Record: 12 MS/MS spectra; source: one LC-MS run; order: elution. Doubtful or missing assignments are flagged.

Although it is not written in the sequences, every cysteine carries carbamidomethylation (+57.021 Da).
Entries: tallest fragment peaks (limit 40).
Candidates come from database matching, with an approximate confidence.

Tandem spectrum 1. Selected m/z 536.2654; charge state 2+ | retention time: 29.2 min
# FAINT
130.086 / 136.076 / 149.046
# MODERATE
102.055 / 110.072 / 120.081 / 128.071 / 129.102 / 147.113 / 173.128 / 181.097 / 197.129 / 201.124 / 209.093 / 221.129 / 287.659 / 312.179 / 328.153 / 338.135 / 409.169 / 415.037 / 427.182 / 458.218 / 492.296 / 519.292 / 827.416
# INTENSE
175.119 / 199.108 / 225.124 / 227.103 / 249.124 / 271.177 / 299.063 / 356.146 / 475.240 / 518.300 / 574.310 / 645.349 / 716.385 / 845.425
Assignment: [Delta:H(2)C(2)]-EAEAAVYHR [85%]; else another sequence or form [15%]
Fragment annotation:
199.108	a2
227.103	b2
175.119	y1
716.385	y6
845.425	y7
645.349	y5
356.146	b3
574.310	y4
475.240	y3
128.071	a1
209.093	b2-H2O
427.182	b4
827.416	y7-H2O
458.218	y3-NH3
312.179	y2
110.072	imm. H
328.153	a3
338.135	b3-H2O
409.169	b4-H2O
102.055	imm. E
287.659	y4(2+)
136.076	imm. Y

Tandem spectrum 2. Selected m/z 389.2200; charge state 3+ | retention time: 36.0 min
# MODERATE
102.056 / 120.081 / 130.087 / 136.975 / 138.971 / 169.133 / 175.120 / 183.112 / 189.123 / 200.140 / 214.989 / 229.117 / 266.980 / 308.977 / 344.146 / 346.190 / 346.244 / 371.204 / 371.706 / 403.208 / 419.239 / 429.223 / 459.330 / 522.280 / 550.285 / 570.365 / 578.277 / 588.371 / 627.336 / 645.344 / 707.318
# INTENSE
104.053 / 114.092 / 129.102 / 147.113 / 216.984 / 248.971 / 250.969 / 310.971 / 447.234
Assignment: [Acetyl]-RFTMELAKK [85%]; else another sequence or form [15%]
Fragment annotation:
129.102	y1-H2O
447.234	b3
147.113	y1
104.053	imm. M
578.277	b4
102.056	imm. E
130.087	y1-NH3
459.330	y4
707.318	b5
120.081	imm. F
346.244	y3
570.365	y5-H2O
346.190	b2
429.223	b3-H2O
419.239	a3
588.371	y5

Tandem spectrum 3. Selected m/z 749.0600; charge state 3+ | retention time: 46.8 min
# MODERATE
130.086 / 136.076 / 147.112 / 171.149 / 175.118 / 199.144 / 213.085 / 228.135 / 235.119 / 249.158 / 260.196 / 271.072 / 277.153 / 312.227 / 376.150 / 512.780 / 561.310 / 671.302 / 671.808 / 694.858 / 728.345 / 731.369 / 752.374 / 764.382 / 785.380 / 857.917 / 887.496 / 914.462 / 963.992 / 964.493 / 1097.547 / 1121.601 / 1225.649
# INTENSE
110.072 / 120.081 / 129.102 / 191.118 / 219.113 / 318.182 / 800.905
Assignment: AFVVLNPDYKSHDQEQLIK picked at isotope +1 [99%]
Fragment annotation:
219.113	b2
191.118	a2
120.081	imm. F
318.182	b3
800.905	y13(2+)
129.102	y1-H2O
110.072	imm. H
136.076	imm. Y
1097.547	y9
171.149	int(VV-CO)
694.858	y11(2+)
147.112	y1
857.917	y14(2+)
260.196	y2
914.462	y15(2+)
964.493	y16(2+) isotope
199.144	int(VV)
752.374	y12(2+)
963.992	y16(2+)
228.135	int(LN)
1225.649	y10
312.227	int(VVL)
376.150	int(PDY)
130.086	y1-NH3
213.085	int(PD)

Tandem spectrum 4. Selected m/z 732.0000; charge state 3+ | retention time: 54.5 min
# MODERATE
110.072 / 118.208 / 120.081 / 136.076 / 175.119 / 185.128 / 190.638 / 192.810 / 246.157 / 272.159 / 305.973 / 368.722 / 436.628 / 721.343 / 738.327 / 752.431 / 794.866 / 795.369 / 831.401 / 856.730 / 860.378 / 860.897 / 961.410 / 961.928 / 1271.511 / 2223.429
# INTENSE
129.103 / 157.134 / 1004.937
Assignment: AISSDMFFGREVDAEYEAR picked at isotope +1 [90%]
Fragment annotation:
157.134	a2
1004.937	y17(2+)
721.343	y12(2+)
185.128	b2
120.081	imm. F
175.119	y1
136.076	imm. Y
860.378	y14(2+)
738.327	y6
795.369	y13(2+) isotope
961.410	y16(2+)
794.866	y13(2+)
272.159	b3
246.157	y2

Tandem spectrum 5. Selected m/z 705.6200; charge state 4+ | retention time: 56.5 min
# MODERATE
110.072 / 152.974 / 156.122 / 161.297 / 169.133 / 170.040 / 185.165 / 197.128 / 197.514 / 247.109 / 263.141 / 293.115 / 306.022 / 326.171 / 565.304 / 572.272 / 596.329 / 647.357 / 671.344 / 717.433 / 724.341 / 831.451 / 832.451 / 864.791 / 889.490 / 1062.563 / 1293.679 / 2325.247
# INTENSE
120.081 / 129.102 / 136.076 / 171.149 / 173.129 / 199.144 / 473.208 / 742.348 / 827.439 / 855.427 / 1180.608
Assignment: EQARAEGIPVEM[Oxidation]VVIGDDSAFTVLKK picked at isotope +1 [60%]; else another sequence or form [40%]
Fragment annotation:
855.427	b8
129.102	y1-H2O
742.348	b7
1180.608	b11
827.439	a8
120.081	imm. F
473.208	int(PVEM[Oxidation])
326.171	int(PVE)
1293.679	y12
671.344	int(PVEM[Oxidation]VV)
572.272	int(PVEM[Oxidation]V)
724.341	b7-H2O
647.357	y12(2+)

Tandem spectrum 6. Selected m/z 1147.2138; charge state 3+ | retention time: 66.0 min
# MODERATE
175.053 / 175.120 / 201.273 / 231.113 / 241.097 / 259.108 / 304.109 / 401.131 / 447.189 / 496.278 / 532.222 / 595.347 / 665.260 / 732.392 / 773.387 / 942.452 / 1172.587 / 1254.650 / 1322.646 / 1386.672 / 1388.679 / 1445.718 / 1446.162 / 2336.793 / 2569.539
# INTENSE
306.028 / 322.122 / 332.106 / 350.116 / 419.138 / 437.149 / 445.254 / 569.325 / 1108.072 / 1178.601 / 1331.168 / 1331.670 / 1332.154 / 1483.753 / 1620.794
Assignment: [Acetyl]-CFSIDNPGYEPEVVAVHPGGDTVAIGGVDGNVR [40%]; else another sequence or form [60%]
Fragment annotation:
1331.670	y27(2+) isotope
419.138	b3-H2O
1483.753	y16
445.254	y4
437.149	b3
350.116	b2
1108.072	y23(2+)
332.106	b2-H2O
322.122	a2
1331.168	y27(2+)
1620.794	y17
665.260	b5
532.222	b4-H2O
595.347	int(PEVVAV)
1254.650	y13-H2O
1172.587	y24(2+)
447.189	int(PGYE)
496.278	int(PEVVA)
1445.718	y29(2+)
773.387	y8
1322.646	y27-NH3(2+)
1386.672	y15
175.120	y1
175.053	a1

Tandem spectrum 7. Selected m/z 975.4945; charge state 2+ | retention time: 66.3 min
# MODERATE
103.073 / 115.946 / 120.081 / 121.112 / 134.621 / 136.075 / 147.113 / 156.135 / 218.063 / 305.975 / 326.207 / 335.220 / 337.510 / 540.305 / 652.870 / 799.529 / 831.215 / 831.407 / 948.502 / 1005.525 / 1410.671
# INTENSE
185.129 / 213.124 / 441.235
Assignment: [Acetyl]-AVLDVFEEGTEASAATAVK [40%]; else another sequence or form [60%]
Fragment annotation:
441.235	b4
213.124	b2
185.129	a2
1005.525	y11
120.081	imm. F
540.305	b5
1410.671	y14
948.502	y10
326.207	b3
147.113	y1

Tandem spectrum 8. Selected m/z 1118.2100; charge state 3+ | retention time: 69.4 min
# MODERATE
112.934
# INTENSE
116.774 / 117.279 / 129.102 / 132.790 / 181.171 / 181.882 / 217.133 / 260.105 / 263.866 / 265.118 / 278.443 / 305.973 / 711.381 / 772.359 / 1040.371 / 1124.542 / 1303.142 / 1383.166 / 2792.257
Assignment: MGALDVCPFIPVRGVSVDECVLCAQAFGQR picked at isotope +1 [60%]; else another sequence or form [40%]
Fragment annotation:
1303.142	y23(2+)
1383.166	y24(2+)
260.105	b3
1124.542	y20(2+)

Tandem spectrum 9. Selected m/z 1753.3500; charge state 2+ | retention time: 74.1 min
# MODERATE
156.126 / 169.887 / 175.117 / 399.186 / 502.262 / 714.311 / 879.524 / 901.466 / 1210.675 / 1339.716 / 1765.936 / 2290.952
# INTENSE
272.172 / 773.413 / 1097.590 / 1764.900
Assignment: GFSPSVDWETVDFDSAPSIQELPVQSAITEPR picked at isotope +1 [75%]; else GFSPSVDWETVDFDSAPSIQ[Deamidated]ELPVQSAITEPR [15%]
Deamidation and a 13C precursor both add about 1 Da.
Fragment annotation (best match):
1097.590	y10
272.172	y2
773.413	y7
1210.675	y11
399.186	int(PSVD)
901.466	y8
1339.716	y12
502.262	y4
714.311	int(PSVDWE)
175.117	y1

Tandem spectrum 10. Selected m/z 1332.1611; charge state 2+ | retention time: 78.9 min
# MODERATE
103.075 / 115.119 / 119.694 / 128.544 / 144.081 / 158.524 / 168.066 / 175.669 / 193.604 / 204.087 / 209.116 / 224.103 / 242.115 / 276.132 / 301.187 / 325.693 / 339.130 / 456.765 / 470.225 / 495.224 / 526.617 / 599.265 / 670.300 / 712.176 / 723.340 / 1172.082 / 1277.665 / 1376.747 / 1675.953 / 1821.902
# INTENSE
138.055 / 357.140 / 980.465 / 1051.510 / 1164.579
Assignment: [Acetyl]-AQDIEAGDGTTSVVIIAGSLLDSCTK [40%]; else another sequence or form [60%]
Fragment annotation:
357.140	b3
1051.510	y10
980.465	y9
1164.579	y11
495.224	y4
224.103	b2-H2O
1277.665	y12
723.340	y6
599.265	b5
1376.747	y13
339.130	b3-H2O
470.225	b4
242.115	b2
670.300	b6

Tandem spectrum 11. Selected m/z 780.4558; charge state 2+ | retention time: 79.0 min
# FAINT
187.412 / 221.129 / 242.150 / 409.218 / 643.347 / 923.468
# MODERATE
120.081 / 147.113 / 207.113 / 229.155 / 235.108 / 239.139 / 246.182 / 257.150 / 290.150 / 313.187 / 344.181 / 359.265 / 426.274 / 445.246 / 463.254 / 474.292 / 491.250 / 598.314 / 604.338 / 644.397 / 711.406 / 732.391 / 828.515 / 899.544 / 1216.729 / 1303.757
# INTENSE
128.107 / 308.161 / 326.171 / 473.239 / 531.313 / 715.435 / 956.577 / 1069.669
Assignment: [Acetyl]-LTSFIGAIAIGDLVK [90%]
Fragment annotation:
956.577	y10
326.171	b3-H2O
128.107	a1
473.239	b4-H2O
531.313	y5
1069.669	y11
715.435	y7
257.150	b2
239.139	b2-H2O
828.515	y8
313.187	int(GAIA)
1303.757	y13
644.397	y6
229.155	a2
120.081	imm. F
491.250	b4
1216.729	y12
344.181	b3
147.113	y1
463.254	a4
235.108	int(SF)
474.292	y4
246.182	y2
359.265	y3
732.391	b7
207.113	int(SF-CO)
604.338	b5
643.347	b6-H2O
242.150	int(IGA)

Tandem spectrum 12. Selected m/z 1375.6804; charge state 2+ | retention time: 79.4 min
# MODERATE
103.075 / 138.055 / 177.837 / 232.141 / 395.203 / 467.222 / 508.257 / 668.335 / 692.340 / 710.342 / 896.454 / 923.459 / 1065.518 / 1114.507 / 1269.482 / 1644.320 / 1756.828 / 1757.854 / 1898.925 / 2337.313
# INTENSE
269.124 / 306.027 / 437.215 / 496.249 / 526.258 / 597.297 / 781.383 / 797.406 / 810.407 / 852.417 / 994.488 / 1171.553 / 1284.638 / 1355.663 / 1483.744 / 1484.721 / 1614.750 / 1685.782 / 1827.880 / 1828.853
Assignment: [Delta:H(2)C(2)]-SAAPGGGSVAAAAAAMGAALGSMVGLMTYGR [55%]; else another sequence or form [45%]
Fragment annotation:
1483.744	y15
1171.553	y11
1614.750	y16
994.488	b13
1685.782	y17
797.406	y7
781.383	b10
1355.663	y13
852.417	b11
1284.638	y12
496.249	y4
269.124	int(PGGG)
1827.880	y19
232.141	y2
1065.518	b14
923.459	b12
1898.925	y20
692.340	b9-H2O
1756.828	y18
710.342	b9
395.203	y3
467.222	b6
896.454	y8

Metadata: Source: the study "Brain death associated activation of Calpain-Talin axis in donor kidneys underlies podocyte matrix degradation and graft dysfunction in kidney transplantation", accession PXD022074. Organism(s): Homo sapiens. Sample conditions: run type: fraction series; material: kidney cortex biopsy, pooled; fraction: gel slice 12. Proteolytic enzyme: trypsin. What were the spectra measured on? Q Exactive HF.